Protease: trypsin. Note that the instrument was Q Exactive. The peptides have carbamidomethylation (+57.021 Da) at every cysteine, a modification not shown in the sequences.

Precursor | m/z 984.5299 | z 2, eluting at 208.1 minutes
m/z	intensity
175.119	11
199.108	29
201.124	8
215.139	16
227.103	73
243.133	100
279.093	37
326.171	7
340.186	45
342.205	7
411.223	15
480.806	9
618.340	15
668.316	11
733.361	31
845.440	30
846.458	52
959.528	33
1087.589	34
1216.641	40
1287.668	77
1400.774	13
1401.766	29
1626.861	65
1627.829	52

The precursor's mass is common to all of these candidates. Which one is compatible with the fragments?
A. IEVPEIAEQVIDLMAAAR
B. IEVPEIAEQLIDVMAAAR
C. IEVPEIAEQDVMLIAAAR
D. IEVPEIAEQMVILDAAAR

The answer is B. b and y ions that find a matching peak: 9 for A, 12 for B, 9 for C and 9 for D.

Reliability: 99%
Explained peaks:
175.119  y1
199.108  internal PE-CO
215.139  a2
227.103  internal PE
243.133  b2
326.171  internal EVP
340.186  internal PEI
342.205  b3
411.223  internal PEIA
618.340  y6
733.361  y7
846.458  y8
959.528  y9
1087.589  y10
1216.641  y11
1287.668  y12
1400.774  y13
1626.861  y15